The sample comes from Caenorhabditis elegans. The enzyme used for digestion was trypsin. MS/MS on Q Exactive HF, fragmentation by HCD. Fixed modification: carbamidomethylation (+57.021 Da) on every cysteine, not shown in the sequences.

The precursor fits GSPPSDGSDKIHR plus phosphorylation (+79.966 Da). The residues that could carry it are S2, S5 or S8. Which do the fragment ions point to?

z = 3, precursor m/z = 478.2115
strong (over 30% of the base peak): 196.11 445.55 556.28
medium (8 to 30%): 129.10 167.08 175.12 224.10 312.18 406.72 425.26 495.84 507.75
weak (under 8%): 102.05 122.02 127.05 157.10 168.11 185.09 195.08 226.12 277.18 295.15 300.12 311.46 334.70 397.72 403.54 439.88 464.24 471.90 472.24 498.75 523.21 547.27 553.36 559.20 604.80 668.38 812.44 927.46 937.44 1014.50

Modified at S2: GS(+79.97)PPSDGSDKIHR. What is seen for y9++ at 507.75, y10++ at 556.28 and y9 at 1014.50 fits S2 and does not fit S5. The ion evidence from y7++ at 406.72, y9++ at 507.75 and y10++ at 556.28 matches a modified S2 and not a modification on S8.

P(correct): 99%
Fragment ions: 127.05 b2-H3PO4, 157.10 int PS-CO, 167.08 int PS-H2O, 175.12 y1, 185.09 int PS, 224.10 b3-H3PO4, 277.18 y4++, 295.15 y2-NH3, 300.12 int PSD, 312.18 y2, 334.70 y5++, 397.72 y7-H2O++, 403.54 y11+++, 406.72 y7++, 425.26 y3, 445.55 prec-H3PO4+++, 464.24 y8++, 498.75 y9-H2O++, 507.75 y9++, 523.21 b6-H3PO4, 547.27 y10-H2O++, 553.36 y4, 556.28 y10++, 559.20 int PSDGSD, 604.80 y11++, 668.38 y5, 812.44 y7, 927.46 y8, 1014.50 y9